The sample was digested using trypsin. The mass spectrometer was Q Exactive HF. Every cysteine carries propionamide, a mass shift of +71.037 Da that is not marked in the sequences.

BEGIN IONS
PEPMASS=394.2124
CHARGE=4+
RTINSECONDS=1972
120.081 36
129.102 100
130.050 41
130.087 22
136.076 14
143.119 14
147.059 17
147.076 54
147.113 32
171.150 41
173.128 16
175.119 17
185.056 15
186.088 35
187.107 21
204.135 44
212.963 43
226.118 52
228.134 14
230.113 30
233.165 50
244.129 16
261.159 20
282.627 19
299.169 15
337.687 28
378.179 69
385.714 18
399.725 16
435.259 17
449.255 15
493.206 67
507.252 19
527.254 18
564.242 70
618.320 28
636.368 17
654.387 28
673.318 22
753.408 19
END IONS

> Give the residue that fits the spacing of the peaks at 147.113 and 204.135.
The gap amounts to 57.022; the matching residue is glycine (G) at residue mass 57.021.

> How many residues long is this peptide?
The peptide has 14 residues.

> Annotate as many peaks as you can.
129.102: y1-H2O, 130.087: y1-NH3, 147.113: y1, 187.107: y2-NH3, 204.135: y2, 226.118: b2-H2O, 244.129: b2, 282.627: y5^2+, 378.179: y3, 449.255: b8^2+, 493.206: y4, 564.242: y5, 654.387: int(PLKDVT)

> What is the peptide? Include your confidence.
DKPLKDVTIADCGK
How sure: 99%

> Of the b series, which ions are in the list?
b2 and b8.

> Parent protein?
Peptidyl-prolyl cis-trans isomerase B (PPIB, P80311), residues 191 to 204 (other genes whose proteins hold it: 1).